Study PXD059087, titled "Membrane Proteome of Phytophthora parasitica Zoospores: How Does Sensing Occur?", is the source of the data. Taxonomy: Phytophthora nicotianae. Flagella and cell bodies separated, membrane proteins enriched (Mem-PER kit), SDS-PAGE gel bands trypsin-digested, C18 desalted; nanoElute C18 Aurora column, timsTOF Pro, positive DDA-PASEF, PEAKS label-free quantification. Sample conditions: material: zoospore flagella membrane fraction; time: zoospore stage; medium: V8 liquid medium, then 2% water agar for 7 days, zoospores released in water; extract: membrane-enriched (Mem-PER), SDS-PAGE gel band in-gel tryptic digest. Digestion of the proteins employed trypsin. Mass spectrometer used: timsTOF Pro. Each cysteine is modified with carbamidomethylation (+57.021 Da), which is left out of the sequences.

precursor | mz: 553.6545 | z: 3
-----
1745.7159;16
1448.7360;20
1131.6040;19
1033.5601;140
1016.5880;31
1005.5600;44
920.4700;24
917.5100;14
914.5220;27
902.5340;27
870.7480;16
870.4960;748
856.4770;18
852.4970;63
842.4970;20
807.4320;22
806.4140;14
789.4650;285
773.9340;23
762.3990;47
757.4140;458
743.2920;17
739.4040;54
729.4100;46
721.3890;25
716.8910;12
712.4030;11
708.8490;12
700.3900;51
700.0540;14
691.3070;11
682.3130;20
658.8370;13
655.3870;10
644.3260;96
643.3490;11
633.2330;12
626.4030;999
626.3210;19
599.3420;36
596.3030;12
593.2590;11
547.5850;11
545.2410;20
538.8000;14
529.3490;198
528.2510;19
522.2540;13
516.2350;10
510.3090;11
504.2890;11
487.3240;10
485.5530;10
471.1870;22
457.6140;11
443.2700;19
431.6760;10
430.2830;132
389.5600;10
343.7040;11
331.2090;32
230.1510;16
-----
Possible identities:
- LGTKEDLIYPVVVGR - high, 99%
PTMs: none
Monoisotopic mass: 1657.9403 Da
Precursor error: +0.8 ppm
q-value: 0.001
Precursor neutral mass: 1657.942 Da
Cleavage: one end was not made by the enzyme
Residues the ladder does not order: L1-D6, V13-R15
Marked peaks: [(626.4030, "y6"), (870.4960, "b8"), (757.4140, "b7"), (789.4650, "y7"), (529.3490, "y5"), (1033.5601, "b9"), (430.2830, "y4"), (644.3260, "b6"), (852.4970, "b8-H2O"), (739.4040, "b7-H2O"), (1005.5600, "a9"), (331.2090, "y3"), (902.5340, "y8"), (842.4970, "a8"), (443.2700, "y8-NH3++"), (626.3210, "b6-H2O"), (230.1510, "int(TK)")]